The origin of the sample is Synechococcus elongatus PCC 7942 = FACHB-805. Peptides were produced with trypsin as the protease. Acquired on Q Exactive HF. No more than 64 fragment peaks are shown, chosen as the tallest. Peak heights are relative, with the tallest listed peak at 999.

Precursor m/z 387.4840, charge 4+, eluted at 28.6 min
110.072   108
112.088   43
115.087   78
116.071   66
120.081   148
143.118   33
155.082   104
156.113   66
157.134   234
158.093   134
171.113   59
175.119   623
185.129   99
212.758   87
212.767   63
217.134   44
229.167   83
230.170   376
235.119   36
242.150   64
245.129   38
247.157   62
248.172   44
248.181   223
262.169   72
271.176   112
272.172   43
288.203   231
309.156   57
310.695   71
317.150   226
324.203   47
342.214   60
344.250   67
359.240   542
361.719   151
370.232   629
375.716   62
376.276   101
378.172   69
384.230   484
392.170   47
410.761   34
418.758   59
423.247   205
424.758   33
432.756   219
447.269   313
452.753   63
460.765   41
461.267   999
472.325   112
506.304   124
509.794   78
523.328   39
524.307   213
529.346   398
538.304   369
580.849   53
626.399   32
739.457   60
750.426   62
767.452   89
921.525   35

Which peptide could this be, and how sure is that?
[+229.1629]-RHPFPGPGLAIR
How sure: very strong, 99%

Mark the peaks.
| m/z | ion |
|---|---|
| 110.072 | imm. H |
| 112.088 | imm. R-17 |
| 120.081 | imm. F |
| 143.118 | internal GL-28 |
| 155.082 | internal PG |
| 157.134 | internal LA-28 |
| 158.093 | y1-17 |
| 171.113 | internal GL |
| 175.119 | y1 |
| 185.129 | internal LA |
| 217.134 | internal PF-28 |
| 230.170 | tag ion |
| 235.119 | internal HP |
| 242.150 | internal GLA |
| 245.129 | internal PF |
| 262.169 | b2^2+ |
| 271.176 | y2-17 |
| 288.203 | y2 |
| 309.156 | internal PGPG |
| 310.695 | b3^2+ |
| 342.214 | y7^2+ |
| 359.240 | y3 |
| 375.716 | b4-17^2+ |
| 384.230 | b4^2+ |
| 432.756 | b5^2+ |
| 452.753 | b6-17^2+ |
| 461.267 | b6^2+ |
| 472.325 | y4 |
| 506.304 | b2-17 |
| 509.794 | b7^2+ |
| 523.328 | b2 |
| 529.346 | y5 |
| 538.304 | b8^2+ |
| 626.399 | y6 |
| 739.457 | a4 |
| 750.426 | b4-17 |
| 767.452 | b4 |
| 921.525 | b6 |

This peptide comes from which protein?
GMP synthase [glutamine-hydrolyzing] (guaA, Q5N2F8, Synechococcus sp.), residues 409 to 420 (other genes whose proteins hold it: 1).

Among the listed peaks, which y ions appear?
y1, y2, y3, y4, y5, y6 and y7.

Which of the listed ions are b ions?
b2, b3, b4, b5, b6, b7 and b8.

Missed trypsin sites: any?
1 missed, following R1.